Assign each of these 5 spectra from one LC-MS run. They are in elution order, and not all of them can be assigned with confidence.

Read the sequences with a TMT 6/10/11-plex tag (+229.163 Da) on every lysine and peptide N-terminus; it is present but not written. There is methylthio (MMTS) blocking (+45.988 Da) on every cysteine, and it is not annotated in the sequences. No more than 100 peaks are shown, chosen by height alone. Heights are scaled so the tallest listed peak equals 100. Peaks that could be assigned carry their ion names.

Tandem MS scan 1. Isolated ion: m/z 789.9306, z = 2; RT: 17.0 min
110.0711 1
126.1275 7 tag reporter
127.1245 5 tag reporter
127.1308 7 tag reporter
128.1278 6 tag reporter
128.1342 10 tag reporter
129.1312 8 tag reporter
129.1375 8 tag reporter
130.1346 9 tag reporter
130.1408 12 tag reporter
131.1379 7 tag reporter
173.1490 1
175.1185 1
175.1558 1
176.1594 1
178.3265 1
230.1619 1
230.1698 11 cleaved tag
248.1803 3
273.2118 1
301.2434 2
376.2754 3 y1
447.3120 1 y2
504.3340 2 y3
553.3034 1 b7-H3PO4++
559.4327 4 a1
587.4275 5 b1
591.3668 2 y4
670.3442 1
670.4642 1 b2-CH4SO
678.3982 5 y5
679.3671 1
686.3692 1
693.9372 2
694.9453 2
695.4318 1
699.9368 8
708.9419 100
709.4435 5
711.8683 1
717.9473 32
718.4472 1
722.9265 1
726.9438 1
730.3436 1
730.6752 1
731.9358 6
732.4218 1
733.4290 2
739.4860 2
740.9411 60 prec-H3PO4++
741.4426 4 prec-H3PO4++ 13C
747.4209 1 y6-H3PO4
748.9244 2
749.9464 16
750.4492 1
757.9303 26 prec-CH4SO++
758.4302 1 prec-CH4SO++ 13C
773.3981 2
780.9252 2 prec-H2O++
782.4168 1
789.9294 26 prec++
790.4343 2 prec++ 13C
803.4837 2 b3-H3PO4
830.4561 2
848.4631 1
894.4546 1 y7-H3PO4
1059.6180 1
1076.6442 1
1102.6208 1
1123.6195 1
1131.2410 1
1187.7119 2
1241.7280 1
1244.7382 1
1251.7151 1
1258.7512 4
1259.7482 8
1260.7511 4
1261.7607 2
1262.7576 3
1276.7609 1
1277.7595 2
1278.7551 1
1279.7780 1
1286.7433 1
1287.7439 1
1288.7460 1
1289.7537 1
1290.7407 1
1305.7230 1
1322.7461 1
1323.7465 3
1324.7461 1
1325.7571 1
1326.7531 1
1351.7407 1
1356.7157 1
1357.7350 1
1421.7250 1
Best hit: KM[Oxidation]S[Phospho]SSGAK (prob. 0.99)
Precursor error: +0.6 ppm; Cleavages seen: 6 of 7; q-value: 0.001; Source protein: 2',3'-cyclic-nucleotide 3'-phosphodiesterase (Cnp, P16330)

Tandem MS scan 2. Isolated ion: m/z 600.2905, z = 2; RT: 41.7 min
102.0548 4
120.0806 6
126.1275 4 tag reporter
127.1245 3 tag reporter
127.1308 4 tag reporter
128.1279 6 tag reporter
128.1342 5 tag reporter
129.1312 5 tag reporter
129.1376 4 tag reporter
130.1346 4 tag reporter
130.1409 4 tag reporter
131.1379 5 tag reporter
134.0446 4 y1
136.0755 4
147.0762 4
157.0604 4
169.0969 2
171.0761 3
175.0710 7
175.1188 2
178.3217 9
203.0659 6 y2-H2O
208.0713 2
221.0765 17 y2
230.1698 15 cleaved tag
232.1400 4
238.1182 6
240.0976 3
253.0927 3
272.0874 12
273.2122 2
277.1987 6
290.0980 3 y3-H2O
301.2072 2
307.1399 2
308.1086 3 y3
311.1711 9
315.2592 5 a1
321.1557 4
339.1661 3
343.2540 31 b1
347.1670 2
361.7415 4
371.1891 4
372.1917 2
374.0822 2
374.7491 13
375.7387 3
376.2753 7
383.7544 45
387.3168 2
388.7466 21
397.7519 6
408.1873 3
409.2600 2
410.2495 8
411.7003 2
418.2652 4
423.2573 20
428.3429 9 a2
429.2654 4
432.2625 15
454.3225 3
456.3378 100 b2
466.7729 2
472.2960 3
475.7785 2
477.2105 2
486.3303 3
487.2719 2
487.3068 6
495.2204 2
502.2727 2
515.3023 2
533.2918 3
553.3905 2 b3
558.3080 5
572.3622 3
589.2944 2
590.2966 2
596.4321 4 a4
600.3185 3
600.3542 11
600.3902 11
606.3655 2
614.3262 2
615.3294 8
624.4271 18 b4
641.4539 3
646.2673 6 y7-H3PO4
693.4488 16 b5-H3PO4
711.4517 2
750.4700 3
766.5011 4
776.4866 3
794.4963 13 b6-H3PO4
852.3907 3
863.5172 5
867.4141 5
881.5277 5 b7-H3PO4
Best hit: LIPAS[Phospho]TSSD (prob. 0.60); else LIPAST[Phospho]SSD (prob. 0.40)
These differ only in where the modification sits.
Source protein: Myomesin 2 (Myom2, Q14BI5)

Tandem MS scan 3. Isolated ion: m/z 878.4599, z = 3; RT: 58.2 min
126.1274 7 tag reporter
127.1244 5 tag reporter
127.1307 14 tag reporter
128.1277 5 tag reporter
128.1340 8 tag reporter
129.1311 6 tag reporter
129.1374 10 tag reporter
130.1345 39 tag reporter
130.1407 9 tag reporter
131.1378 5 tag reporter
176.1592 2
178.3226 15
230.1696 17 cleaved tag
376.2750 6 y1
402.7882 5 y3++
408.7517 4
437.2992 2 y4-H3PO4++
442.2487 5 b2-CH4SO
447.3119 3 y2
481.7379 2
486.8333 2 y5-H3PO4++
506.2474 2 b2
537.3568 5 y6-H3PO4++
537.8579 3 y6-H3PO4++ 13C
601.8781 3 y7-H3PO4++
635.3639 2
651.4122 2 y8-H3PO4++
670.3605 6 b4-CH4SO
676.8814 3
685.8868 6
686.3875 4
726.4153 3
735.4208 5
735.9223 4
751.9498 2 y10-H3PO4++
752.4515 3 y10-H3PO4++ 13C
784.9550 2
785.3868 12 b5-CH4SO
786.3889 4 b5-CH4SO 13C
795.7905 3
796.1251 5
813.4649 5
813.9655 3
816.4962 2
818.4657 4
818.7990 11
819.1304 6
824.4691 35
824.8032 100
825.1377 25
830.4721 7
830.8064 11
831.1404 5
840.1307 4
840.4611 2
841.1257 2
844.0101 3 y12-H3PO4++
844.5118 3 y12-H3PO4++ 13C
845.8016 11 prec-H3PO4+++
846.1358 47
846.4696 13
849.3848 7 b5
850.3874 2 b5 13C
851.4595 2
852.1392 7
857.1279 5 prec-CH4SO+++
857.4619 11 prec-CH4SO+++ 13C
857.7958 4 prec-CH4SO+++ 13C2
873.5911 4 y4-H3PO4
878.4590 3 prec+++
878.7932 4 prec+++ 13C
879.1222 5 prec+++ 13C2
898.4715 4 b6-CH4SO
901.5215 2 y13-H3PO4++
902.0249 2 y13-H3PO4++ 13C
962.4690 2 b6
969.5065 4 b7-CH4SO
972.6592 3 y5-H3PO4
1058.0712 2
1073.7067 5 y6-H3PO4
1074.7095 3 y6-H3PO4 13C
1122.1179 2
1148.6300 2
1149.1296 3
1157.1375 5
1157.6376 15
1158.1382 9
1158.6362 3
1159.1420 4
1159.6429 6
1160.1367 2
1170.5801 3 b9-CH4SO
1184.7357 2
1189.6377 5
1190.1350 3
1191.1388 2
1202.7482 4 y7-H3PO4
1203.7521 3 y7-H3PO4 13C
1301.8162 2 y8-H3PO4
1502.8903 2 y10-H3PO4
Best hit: M[Oxidation]EIDDLASNVETVS[Phospho]KAK (prob. 0.98)
Precursor error: -2.3 ppm; Cleavages seen: 6 of 16; Source protein: Myosin-2 (Myh2, G3UW82)

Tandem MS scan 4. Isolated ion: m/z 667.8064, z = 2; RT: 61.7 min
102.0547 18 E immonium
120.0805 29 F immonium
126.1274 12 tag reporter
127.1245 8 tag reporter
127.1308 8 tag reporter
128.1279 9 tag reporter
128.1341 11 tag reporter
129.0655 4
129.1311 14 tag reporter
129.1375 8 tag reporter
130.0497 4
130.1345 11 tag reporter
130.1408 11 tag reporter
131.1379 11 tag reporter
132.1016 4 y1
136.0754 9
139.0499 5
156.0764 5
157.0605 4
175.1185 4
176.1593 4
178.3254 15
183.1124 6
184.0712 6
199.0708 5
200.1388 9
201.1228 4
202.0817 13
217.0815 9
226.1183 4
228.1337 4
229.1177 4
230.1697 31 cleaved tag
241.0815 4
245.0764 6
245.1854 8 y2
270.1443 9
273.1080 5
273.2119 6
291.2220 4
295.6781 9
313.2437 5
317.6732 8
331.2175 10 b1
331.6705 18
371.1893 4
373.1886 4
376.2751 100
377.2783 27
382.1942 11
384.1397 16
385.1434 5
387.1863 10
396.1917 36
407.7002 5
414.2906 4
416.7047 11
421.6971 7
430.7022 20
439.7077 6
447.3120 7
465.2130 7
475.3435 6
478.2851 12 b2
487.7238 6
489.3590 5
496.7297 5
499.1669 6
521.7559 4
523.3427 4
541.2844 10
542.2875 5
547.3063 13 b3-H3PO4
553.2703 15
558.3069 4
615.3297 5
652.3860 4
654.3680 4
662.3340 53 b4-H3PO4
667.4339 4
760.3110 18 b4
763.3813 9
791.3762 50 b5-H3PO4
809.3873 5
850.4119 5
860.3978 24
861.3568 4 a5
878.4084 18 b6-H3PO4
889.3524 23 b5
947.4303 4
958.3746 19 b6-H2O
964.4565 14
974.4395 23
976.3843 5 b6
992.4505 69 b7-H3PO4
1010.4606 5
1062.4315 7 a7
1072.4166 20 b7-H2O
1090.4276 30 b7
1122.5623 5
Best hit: TFS[Phospho]DESNIL (prob. 0.99)
Precursor error: -1.7 ppm; Cleavages seen: 7 of 8; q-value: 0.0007; Source protein: Phospholipid-transporting ATPase 11C (Atp11c, Q9QZW0)

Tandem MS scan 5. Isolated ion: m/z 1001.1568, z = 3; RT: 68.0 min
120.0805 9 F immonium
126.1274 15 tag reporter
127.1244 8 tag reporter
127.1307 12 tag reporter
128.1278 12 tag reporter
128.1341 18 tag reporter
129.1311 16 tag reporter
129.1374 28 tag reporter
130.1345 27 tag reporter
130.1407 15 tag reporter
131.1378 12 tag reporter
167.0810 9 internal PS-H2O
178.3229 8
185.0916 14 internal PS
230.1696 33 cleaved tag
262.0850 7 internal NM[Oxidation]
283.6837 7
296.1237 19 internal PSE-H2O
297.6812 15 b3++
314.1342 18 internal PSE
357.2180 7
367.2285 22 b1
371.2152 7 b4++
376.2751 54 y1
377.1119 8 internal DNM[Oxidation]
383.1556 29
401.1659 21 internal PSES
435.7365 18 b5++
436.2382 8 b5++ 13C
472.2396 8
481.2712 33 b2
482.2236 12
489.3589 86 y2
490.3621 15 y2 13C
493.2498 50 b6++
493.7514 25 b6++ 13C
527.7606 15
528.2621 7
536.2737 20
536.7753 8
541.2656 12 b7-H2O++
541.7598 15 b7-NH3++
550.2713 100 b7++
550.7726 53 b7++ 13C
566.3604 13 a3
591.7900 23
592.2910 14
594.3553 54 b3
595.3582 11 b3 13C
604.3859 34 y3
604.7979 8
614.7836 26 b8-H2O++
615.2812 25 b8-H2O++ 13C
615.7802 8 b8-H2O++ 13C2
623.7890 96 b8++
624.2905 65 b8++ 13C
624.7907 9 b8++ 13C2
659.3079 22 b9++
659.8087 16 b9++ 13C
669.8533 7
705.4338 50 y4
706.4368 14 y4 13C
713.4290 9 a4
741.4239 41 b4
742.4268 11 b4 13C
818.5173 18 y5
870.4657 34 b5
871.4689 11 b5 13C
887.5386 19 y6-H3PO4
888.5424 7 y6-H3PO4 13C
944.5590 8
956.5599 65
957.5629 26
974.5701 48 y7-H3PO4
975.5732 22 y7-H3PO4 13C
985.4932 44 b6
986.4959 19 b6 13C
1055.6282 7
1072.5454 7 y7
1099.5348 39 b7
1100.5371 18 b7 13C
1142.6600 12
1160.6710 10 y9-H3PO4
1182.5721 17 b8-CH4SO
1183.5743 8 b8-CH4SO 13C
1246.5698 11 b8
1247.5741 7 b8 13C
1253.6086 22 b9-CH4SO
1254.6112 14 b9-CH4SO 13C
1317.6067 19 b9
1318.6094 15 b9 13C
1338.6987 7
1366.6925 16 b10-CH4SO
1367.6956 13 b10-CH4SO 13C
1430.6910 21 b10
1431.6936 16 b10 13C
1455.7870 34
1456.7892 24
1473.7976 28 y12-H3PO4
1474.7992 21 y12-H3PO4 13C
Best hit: HNLFEDNM[Oxidation]ALPSESVSS[Phospho]LTDLK (prob. 0.95); else HNLFEDNM[Oxidation]ALPSESVS[Phospho]SLTDLK (prob. 0.05)
These differ only in where the modification sits.
Precursor error: -2.4 ppm; Cleavages seen: 16 of 21; Source protein: Protein Niban 1 (Niban1, Q3UW53)

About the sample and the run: Sampled organism(s): Mus musculus. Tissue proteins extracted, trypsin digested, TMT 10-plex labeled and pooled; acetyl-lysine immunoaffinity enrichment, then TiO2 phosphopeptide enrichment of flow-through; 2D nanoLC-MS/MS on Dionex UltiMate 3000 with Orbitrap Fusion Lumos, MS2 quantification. Conditions of this sample: strain: C57BL/6J; material: quadriceps muscle; extract: TiO2 phosphopeptide enrichment (acetyl-lysine flow-through); sex: female; mixed groups: young, aged, aged + Corylin, pooled reference. The protease used was trypsin. What were the spectra measured on? Orbitrap Fusion Lumos.